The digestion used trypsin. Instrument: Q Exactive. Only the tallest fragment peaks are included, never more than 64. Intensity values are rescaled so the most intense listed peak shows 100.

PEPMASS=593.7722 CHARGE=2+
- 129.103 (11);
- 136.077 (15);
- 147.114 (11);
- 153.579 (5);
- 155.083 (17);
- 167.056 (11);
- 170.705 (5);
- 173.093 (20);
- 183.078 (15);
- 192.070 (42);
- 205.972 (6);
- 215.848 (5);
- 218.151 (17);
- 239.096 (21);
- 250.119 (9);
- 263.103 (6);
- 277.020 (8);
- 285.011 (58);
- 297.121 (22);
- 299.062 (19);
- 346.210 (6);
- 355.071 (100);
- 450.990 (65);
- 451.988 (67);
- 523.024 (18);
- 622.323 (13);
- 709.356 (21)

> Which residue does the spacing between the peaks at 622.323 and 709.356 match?
The gap equals 87.033 and corresponds to serine (S), which has a residue mass of 87.032.

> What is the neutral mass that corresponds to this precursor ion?
Subtract 1.00728 from the m/z and multiply the result by 2: 1185.530 Da.

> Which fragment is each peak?
147.114 (y_1) | 218.151 (y_2) | 346.210 (y_3) | 622.323 (y_5) | 709.356 (y_6) | 129.103 (y_1-H2O) | 183.078 (b_2-H2O) | 297.121 (b_3-H2O) | 173.093 (a_2) | 136.077 (Y immonium)

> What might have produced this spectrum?
EANYSFEQAK (0.99)